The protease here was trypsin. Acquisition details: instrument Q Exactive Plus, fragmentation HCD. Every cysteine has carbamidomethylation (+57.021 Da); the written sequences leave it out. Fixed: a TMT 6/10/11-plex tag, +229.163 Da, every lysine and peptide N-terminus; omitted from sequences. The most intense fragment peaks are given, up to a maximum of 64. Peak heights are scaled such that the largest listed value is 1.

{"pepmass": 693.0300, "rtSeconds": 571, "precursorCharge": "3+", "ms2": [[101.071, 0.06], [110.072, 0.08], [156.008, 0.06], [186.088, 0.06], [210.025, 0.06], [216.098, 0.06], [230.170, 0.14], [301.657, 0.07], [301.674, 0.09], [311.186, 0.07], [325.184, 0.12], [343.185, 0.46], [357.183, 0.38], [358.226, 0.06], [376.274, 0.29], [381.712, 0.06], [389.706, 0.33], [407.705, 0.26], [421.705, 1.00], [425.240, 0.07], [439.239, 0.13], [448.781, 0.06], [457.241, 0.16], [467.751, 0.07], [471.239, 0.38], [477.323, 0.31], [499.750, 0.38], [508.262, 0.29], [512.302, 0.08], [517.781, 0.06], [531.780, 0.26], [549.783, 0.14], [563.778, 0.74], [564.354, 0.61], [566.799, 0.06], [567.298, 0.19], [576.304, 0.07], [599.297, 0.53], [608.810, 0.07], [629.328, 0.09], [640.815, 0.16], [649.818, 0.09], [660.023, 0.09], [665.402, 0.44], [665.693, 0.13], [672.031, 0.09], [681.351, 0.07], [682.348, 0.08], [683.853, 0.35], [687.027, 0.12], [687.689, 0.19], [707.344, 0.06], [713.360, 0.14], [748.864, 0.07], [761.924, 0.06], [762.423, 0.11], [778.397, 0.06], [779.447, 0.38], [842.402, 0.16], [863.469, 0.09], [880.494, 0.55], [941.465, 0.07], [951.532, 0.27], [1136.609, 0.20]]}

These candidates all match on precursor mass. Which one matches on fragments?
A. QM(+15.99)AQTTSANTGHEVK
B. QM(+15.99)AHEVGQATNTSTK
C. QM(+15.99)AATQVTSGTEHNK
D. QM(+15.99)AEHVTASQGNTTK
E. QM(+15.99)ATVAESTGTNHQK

Candidate B. Tally of matched b and y ions: 3 for A, 20 for B, 3 for C, 9 for D and 3 for E.

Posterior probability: 0.99
Peak annotations:
ion	m/z
imm(Q)	101.071
imm(H)	110.072
int. GQ	186.088
int. TN	216.098
intact tag	230.170
b4++	357.183
b1	358.226
y1	376.274
y5-NH3++	381.712
b5++	421.705
y7-NH3++	467.751
b6++	471.239
y2	477.323
b7++	499.750
b3-CH4SO	512.302
y8-NH3++	531.780
b8++	563.778
y3	564.354
b3	576.304
b9++	599.297
b10-H2O++	640.815
b10++	649.818
y4	665.402
precursor-H2O+++	687.027
b4	713.360
y5-NH3	762.423
y13-NH3++	778.397
y5	779.447
b5	842.402
y6-NH3	863.469
y6	880.494
b6	941.465
y7	951.532
y9	1136.609